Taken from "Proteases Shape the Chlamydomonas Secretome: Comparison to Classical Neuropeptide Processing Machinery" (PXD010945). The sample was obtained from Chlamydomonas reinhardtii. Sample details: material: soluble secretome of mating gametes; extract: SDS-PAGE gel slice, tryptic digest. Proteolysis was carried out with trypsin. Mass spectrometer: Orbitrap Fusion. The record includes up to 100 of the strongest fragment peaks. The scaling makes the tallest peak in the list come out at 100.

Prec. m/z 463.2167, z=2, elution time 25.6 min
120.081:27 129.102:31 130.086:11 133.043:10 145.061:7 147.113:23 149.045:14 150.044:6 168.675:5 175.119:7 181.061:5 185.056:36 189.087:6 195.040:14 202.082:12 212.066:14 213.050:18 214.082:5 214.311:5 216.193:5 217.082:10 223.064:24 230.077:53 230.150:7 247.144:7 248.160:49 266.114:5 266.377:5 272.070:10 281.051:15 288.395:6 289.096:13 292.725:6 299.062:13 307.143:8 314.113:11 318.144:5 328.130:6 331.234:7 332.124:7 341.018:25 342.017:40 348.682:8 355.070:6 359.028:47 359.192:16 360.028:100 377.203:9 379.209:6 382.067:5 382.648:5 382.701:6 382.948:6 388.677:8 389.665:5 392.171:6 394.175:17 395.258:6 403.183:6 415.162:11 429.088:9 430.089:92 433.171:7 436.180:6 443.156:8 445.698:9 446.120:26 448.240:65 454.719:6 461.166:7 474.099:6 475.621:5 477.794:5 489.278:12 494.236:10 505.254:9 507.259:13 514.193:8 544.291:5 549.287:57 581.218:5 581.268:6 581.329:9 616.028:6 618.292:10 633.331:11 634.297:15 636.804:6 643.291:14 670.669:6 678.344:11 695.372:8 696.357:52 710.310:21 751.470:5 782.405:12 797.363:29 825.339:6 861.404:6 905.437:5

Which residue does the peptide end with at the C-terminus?
It is lysine (K).

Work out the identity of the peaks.
imm F = 120.08 | y_1-H2O = 129.10 | y_1-NH3 = 130.09 | y_1 = 147.11 | a_2 = 202.08 | b_2-H2O = 212.07 | b_2-NH3 = 213.05 | b_2 = 230.08 | y_2-H2O = 230.15 | y_2 = 248.16 | y_6^2+ = 348.68 | y_3-H2O = 359.19 | y_3 = 377.20 | internal TAET = 403.18 | y_4 = 448.24 | b_4-NH3 = 461.17 | y_5 = 549.29 | y_6-H2O = 678.34 | y_6 = 696.36

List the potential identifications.
DNFTAETK [0.99]

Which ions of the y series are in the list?
y1, y2, y3, y4, y5 and y6.

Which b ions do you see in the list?
b2.

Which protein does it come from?
Uncharacterized protein (CHLRE_09g408300v5, A0A2K3DFE9), residues 5 to 12; it is shared, with other genes numbering 1.